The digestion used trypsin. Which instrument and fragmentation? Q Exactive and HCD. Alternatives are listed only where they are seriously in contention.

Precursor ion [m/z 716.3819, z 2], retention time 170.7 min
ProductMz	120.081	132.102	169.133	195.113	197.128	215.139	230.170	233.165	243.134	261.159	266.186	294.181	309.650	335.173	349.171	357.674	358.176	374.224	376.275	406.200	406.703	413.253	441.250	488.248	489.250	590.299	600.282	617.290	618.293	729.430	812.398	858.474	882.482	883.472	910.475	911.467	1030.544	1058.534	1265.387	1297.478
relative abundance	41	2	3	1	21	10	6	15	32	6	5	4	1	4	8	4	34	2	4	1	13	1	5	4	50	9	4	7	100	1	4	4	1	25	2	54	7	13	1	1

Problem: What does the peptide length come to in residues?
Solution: Length: 11 residues.

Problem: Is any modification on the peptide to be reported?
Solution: Yes. Reportable: a TMT 6/10/11-plex tag on the N-terminus.

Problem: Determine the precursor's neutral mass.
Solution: The expression (m/z − 1.00728) × 2 evaluates to 1430.749 Da.

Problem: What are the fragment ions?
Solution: 618.29 -> b(4), 911.47 -> b(7), 489.25 -> b(3), 120.08 -> Imm-F, 243.13 -> y(2)-H2O, 883.47 -> a(7), 197.13 -> internal PV, 233.17 -> internal FL-CO, 1058.53 -> b(8), 590.30 -> a(4), 1030.54 -> a(8), 261.16 -> internal FL, 230.17 -> cleaved tag, 441.25 -> internal PPVF, 600.28 -> b(4)-H2O, 294.18 -> internal PPV, 812.40 -> b(6), 169.13 -> internal PV-CO, 374.22 -> b(2), 132.10 -> y(1), 195.11 -> internal PP

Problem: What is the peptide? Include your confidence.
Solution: {"[+229.1629]-GSDEPPVFLEI": "confident"}

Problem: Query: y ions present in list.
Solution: y1.

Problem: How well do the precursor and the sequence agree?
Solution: The computed m/z is 716.3821; the error is therefore -0.2 ppm.